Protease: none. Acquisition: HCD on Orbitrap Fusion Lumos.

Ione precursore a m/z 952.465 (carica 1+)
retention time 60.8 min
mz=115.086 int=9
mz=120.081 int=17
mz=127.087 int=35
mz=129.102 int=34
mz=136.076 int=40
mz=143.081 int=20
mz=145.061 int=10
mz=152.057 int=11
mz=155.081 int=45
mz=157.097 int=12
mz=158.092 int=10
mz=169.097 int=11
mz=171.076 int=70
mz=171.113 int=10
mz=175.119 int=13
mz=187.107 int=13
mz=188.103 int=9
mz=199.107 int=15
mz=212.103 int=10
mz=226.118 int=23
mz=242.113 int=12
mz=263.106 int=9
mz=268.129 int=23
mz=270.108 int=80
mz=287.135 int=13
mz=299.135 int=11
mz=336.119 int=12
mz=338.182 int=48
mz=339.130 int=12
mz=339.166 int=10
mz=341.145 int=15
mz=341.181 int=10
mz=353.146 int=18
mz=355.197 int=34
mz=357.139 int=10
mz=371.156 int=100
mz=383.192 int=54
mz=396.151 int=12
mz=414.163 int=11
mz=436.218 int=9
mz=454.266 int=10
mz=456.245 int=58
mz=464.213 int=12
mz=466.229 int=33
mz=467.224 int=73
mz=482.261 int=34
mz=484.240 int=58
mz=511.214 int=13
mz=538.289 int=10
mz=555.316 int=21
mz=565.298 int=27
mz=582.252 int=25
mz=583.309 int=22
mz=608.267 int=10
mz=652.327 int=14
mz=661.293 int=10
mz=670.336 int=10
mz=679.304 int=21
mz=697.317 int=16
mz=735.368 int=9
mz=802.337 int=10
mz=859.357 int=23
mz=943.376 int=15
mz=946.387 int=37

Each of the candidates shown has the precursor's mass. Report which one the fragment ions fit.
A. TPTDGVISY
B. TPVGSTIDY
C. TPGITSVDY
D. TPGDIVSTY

Selected: D, TPGDIVSTY. The b and y ion matches total 2 for A, 2 for B, 1 for C and 5 for D.

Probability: 98%
Peak identities:
immonium Y: 136.076
a2: 171.113
b2: 199.107
PGD internal: 270.108
b4-H2O: 353.146
b4: 371.156
PGDI internal: 383.192
a5: 456.245
b5-H2O: 466.229
PGDIV internal: 482.261
b5: 484.240
a6: 555.316
b6-H2O: 565.298
b6: 583.309
b7-H2O: 652.327
b7: 670.336